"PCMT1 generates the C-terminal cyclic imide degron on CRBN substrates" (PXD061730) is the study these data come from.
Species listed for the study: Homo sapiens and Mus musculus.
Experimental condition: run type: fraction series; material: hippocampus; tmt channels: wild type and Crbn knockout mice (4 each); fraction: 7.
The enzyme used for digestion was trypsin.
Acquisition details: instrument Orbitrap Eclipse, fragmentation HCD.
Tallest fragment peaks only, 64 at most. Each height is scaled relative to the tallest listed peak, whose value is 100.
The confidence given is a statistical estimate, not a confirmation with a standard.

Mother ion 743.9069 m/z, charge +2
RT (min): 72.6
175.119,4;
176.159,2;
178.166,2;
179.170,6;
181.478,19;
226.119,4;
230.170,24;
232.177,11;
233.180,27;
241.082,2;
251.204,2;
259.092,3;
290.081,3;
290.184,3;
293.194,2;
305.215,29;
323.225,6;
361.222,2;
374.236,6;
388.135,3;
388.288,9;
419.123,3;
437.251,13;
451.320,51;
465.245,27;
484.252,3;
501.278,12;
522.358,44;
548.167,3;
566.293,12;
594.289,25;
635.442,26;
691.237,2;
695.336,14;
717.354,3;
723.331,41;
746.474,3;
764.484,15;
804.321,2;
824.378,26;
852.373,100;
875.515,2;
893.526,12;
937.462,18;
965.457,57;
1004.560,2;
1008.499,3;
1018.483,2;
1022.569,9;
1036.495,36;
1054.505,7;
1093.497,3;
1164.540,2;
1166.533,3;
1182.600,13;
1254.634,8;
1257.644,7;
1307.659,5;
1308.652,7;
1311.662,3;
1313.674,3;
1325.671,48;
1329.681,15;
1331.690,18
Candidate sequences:
- [+304.2071]-C[+57.0215]EEEIAK[+304.2071]	50%
- [+304.2071]-C[+57.0215]EEELAK[+304.2071]	50%
Identified fragments (best match): 852.373: b4, 965.457: b5, 451.320: y1, 522.358: y2, 723.331: b3, 1036.495: b6, 305.215: cleaved tag, 465.245: b1, 824.378: a4, 635.442: y3, 594.289: b2, 937.462: a5, 764.484: y4, 695.336: a3, 437.251: a1, 893.526: y5, 566.293: a2, 1022.569: y6, 374.236: y4-NH3^2, 1008.499: a6, 259.092: int EE, 746.474: y4-H2O, 388.135: int EEE, 241.082: int EE-H2O, 875.515: y5-H2O, 1018.483: b6-H2O, 1004.560: y6-H2O